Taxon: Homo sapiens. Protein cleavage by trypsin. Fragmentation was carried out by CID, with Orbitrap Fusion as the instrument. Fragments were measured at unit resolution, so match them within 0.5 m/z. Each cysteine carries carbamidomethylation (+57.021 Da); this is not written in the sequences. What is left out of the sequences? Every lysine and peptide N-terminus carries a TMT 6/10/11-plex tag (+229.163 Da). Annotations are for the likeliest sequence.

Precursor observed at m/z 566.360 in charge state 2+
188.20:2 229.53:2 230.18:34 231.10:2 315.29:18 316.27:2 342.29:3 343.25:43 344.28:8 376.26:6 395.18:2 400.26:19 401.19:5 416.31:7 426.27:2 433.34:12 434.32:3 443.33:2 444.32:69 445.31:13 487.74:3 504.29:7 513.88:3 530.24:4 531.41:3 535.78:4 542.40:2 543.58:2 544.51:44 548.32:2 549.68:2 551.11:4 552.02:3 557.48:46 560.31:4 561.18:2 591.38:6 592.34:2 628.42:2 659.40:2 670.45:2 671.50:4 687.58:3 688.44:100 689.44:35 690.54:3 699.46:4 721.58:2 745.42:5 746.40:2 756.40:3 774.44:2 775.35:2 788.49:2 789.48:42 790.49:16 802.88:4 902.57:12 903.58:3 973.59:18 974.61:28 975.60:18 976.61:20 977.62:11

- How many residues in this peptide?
  The peptide has 7 residues.

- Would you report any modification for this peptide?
  No reportable modification.

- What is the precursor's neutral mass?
  A neutral mass of 1130.705 Da follows from (m/z − 1.00728) × 2.

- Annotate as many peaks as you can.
  y1 376.26, y2 433.34, y3 504.29, y4 591.38, y5 688.44, y6 789.48, b1 343.25, b2 444.32, b4 628.42, b5 699.46, b6 756.40, y5-H2O 670.45, b2-H2O 426.27, a1 315.29, parent-H2O^2 557.48, y2 M+1 434.32, b2 M+1 445.31, y4 M+1 592.34, y5 M+1 689.44, y6 M+1 790.49

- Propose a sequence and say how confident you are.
  LTPSAGK (prob. 98%)